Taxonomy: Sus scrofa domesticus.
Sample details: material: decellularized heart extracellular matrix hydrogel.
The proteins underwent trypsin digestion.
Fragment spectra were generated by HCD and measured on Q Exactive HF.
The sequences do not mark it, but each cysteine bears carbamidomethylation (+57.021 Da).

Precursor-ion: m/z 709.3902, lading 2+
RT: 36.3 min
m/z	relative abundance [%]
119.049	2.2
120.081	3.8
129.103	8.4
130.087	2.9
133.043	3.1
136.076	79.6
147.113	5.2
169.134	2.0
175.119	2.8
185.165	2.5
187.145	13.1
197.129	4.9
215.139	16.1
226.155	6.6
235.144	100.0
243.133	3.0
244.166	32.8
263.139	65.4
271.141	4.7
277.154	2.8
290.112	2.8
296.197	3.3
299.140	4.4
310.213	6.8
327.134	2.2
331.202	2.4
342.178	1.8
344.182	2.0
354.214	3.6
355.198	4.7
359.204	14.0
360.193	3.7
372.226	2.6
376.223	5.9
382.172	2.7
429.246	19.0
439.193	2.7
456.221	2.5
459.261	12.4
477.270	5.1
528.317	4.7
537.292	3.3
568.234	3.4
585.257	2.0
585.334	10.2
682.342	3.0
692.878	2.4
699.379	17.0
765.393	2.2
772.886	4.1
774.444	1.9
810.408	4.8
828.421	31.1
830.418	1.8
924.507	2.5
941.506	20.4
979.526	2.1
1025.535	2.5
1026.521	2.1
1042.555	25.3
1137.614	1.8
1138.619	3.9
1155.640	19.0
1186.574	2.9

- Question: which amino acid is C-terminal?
  That is lysine (K).

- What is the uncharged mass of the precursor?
  The value is 1416.766 Da, the product of (m/z − 1.00728) and 2.

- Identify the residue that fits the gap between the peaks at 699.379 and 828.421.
  The gap is 129.042, which matches glutamate (E), residue mass 129.043.

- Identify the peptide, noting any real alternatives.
  YVLTIENGVGQPK (99%)

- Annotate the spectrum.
  129.10: y1-H2O | 130.09: y1-NH3 | 136.08: Imm-Y | 147.11: y1 | 187.15: internal LT-CO | 197.13: internal LT-H2O | 215.14: internal LT | 226.16: y2-H2O | 235.14: a2 | 243.13: internal IE | 244.17: y2 | 263.14: b2 | 271.14: internal NGV | 342.18: internal GVGQ | 344.18: internal TIE | 354.21: y3-H2O | 355.20: y3-NH3 | 372.23: y3 | 376.22: b3 | 429.25: y4 | 459.26: b4-H2O | 477.27: b4 | 528.32: y5 | 585.33: y6 | 699.38: y7 | 810.41: y8-H2O | 828.42: y8 | 941.51: y9 | 1025.54: y10-NH3 | 1042.56: y10 | 1138.62: y11-NH3 | 1155.64: y11